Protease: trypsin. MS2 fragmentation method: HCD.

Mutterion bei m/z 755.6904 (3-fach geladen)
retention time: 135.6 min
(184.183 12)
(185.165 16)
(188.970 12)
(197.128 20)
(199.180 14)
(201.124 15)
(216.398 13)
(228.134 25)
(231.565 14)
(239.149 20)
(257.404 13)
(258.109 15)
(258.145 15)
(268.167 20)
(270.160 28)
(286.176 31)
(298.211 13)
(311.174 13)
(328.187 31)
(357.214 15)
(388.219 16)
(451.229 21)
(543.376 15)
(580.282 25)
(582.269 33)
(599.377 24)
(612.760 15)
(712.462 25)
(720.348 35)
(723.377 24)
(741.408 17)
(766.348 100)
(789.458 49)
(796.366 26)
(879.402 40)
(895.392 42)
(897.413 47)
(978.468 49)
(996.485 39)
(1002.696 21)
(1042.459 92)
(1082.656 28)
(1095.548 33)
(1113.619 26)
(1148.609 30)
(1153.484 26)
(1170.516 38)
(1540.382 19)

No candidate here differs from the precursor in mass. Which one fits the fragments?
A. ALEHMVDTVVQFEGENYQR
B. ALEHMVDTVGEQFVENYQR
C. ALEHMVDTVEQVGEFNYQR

Option: A; peptide: ALEHMVDTVVQFEGENYQR.

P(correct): 99%
Marked peaks: 580.282 [y4]; 766.348 [y6]; 895.392 [y7]; 1042.459 [y8]; 1170.516 [y9]; 451.229 [b4]; 582.269 [b5]; 796.366 [b7]; 897.413 [b8]; 996.485 [b9]; 1095.548 [b10]; 1153.484 [y9-NH3]; 879.402 [b8-H2O]; 978.468 [b9-H2O]; 286.176 [a3]; 201.124 [TV internal]; 228.134 [VQ internal]